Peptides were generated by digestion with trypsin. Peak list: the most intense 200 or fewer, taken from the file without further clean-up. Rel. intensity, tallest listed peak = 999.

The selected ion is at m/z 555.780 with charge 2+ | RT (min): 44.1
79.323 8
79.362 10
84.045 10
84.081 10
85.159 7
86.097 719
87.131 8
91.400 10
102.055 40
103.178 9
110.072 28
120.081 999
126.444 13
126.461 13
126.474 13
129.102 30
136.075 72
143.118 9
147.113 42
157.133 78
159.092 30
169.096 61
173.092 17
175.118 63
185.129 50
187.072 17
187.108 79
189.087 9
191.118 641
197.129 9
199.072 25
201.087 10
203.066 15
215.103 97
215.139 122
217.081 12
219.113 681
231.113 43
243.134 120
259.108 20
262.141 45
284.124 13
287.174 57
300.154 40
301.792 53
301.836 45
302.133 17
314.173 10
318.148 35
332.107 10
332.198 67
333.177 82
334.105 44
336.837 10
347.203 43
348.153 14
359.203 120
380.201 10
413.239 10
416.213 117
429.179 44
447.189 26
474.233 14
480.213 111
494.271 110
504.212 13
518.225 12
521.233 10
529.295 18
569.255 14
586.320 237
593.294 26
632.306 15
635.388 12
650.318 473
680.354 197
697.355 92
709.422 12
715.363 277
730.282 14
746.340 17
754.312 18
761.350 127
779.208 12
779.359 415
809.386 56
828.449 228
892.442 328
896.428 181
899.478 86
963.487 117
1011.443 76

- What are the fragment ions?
    84.05 imm E-18
  84.08 imm K-17
  86.10 imm L/I
  102.06 imm E
  120.08 imm F
  129.10 y1-18
  147.11 y1
  157.13 int(AI-28)
  185.13 int(AI)
  187.07 int(EG)
  191.12 a2
  215.14 int(IE-28)
  219.11 b2
  243.13 int(IE)
  262.14 y2
  300.15 int(IEG)
  314.17 int(AIE)
  318.15 int(GIM[+15.9949])
  332.20 b3
  333.18 y3
  334.11 int(M[+15.9949]AD)
  413.24 int(IEGI)
  416.21 y4-64
  447.19 int(EGIM[+15.9949])
  480.21 y4
  529.30 y5-64
  586.32 y6-64
  593.29 y5
  632.31 y6-18
  650.32 y6
  715.36 y7-64
  761.35 y7-18
  779.36 y7
  828.45 y8-64
  892.44 y8
  899.48 y9-64
  963.49 y9

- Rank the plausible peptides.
  FAIEGIM[+15.9949]ADK (secure, 99%)
Another precursor seems to contribute: VDSEWFTAR (2+, m/z 555.76): y1 175.12, b2 215.10, b3 302.13, y3 347.20, y4 494.27, y5 680.35, y7 896.43